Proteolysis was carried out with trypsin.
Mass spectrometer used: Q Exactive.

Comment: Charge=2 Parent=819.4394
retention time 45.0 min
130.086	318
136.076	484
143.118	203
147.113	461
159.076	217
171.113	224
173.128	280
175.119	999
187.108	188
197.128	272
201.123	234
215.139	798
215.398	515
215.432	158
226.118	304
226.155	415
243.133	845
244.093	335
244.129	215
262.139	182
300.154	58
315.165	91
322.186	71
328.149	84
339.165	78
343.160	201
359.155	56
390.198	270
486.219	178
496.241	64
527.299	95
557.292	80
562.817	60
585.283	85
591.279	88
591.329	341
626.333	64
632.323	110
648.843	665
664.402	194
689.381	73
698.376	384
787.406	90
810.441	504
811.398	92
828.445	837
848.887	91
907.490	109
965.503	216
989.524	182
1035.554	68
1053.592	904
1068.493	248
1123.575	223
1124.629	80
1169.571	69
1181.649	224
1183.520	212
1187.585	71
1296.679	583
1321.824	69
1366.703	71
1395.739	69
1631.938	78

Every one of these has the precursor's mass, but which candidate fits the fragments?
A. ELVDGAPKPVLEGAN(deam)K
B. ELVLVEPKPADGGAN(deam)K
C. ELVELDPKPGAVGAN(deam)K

The answer is A. Matching the b and y ions to the spectrum gives 19 for A, 8 for B and 8 for C.

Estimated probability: 0.99
Peak assignments: y1 (147.113), y2 (262.139), y4 (390.198), y6 (632.323), y8 (828.445), y10 (1053.592), y10++ (527.299), y11 (1124.629), y11++ (562.817), y12 (1181.649), y12++ (591.329), y13 (1296.679), y13++ (648.843), y14 (1395.739), y14++ (698.376), b2 (243.133), b6 (585.283), b8 (810.441), b9 (907.490), y1-NH3 (130.086), y2-H2O (244.129), y3-H2O (315.165), b5-H2O (496.241), b10-NH3 (989.524), a2 (215.139), a6 (557.292), int PV (197.128), int GAP (226.118), int PK (226.155), int DGA (244.093), int LEG (300.154), int VDGA (343.160), int PKPVLE (664.402)